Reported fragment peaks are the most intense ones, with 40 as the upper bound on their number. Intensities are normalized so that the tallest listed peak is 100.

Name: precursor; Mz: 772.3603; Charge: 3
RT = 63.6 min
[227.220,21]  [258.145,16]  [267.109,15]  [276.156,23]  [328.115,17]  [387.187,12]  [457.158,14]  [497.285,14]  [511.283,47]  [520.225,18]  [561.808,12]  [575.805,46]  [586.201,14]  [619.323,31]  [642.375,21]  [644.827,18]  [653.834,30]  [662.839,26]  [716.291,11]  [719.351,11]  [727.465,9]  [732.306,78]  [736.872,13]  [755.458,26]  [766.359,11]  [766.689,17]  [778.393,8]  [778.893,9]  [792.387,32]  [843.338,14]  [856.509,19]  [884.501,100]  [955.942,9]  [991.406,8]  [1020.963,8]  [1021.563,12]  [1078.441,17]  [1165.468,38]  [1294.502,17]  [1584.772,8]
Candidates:
- RIVSWLEHESSMQPDDEEK [99%]
Modified residues: none
Elemental formula: C98H151N27O36S
Monoisotopic mass: 2314.0536 Da
Intensity explained: 87%
From protein: peptidylprolyl isomerase (fkbp4, F8W2D1)
Location: 290-308
Species: Danio rerio
Observed mass: 2314.059 Da
Order not fixed by the main ion series: R1-W5, M12-Q13, P14-D15, E18-K19
Fragment ions: 258.15 = y2-H2O | 267.11 = internal EH | 276.16 = y2 | 328.12 = internal PDD | 387.19 = y3-H2O | 457.16 = internal PDDE | 511.28 = b8^2 | 520.23 = y4 | 575.81 = b9^2 | 586.20 = internal PDDEE | 619.32 = b10^2 | 642.38 = b5 | 653.83 = b11-H2O^2 | 662.84 = b11^2 | 716.29 = y12^2 | 719.35 = b12-H2O^2 | 727.47 = a6 | 732.31 = y6 | 755.46 = b6 | 766.36 = precursor-H2O^3 | 766.69 = precursor-NH3^3 | 792.39 = b13^2 | 843.34 = y7-NH3 | 856.51 = a7 | 884.50 = b7 | 955.94 = b16^2 | 991.41 = y8 | 1021.56 = b8 | 1078.44 = y9 | 1165.47 = y10 | 1294.50 = y11

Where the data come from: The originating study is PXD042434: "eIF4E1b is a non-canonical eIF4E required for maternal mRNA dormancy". Material from Danio rerio was analysed. Cleaved with trypsin. These are HCD spectra.